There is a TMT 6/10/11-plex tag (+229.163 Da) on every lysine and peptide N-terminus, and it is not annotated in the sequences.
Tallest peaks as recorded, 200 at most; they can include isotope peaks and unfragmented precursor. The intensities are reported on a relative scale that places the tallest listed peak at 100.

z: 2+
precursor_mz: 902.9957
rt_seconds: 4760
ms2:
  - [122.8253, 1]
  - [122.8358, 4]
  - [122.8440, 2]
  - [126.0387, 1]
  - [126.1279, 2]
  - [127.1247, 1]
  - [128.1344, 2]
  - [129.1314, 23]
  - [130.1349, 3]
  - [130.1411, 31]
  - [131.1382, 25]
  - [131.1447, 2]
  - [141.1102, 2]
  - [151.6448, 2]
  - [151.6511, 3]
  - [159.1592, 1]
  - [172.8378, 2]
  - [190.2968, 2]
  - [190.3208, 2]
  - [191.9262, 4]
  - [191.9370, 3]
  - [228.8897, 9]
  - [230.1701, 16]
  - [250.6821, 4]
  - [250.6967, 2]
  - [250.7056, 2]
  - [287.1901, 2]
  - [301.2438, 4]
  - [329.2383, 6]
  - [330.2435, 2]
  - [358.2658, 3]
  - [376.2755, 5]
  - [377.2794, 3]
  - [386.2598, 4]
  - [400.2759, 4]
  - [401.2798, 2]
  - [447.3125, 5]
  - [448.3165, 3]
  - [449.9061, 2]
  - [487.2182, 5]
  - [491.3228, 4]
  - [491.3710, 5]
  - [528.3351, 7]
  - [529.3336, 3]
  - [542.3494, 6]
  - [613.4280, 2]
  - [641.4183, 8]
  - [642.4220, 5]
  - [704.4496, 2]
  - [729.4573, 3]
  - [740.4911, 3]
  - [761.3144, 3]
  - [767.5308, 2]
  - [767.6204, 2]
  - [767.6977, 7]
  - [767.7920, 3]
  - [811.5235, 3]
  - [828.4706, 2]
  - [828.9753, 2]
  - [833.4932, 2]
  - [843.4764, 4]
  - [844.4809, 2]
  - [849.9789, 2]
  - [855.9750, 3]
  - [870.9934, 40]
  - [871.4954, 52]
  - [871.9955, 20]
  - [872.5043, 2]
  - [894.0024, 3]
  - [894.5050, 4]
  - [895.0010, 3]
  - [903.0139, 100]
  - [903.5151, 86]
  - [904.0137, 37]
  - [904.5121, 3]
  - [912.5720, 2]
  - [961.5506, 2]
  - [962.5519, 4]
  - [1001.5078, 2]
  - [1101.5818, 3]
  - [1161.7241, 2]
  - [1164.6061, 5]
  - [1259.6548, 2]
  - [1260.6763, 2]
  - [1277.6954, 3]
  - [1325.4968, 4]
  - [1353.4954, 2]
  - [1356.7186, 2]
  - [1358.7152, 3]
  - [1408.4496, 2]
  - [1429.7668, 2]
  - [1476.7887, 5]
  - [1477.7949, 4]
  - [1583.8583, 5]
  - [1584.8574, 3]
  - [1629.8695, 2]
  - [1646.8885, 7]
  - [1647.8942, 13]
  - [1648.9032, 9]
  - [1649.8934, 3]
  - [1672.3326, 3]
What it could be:
#1 GVGVVVATGM(+15.99)QTEVGR | 90%
Monoisotopic mass: 1803.9716 Da
Residues whose order the peaks leave open: G3-V4, G9-R16
Annotated peaks:
287.1901 → b1
386.2598 → b2
542.3494 → b4
641.4183 → b5
740.4911 → b6
811.5235 → b7
912.5720 → b8
358.2658 → a2
870.9934 → precursor-CH4SO++
230.1701 → cleaved tag
126.1279 → reporter
127.1247 → reporter
128.1344 → reporter
129.1314 → reporter
130.1349 → reporter
130.1411 → reporter
131.1382 → reporter
131.1447 → reporter
642.4220 → b5 iso1
871.4954 → precursor-CH4SO++ iso1
871.9955 → precursor-CH4SO++ iso2
872.5043 → precursor-CH4SO++ iso3

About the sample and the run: The sample was sourced from Lacticaseibacillus rhamnosus. The protease used was trypsin. The technique used to fragment the peptides was HCD.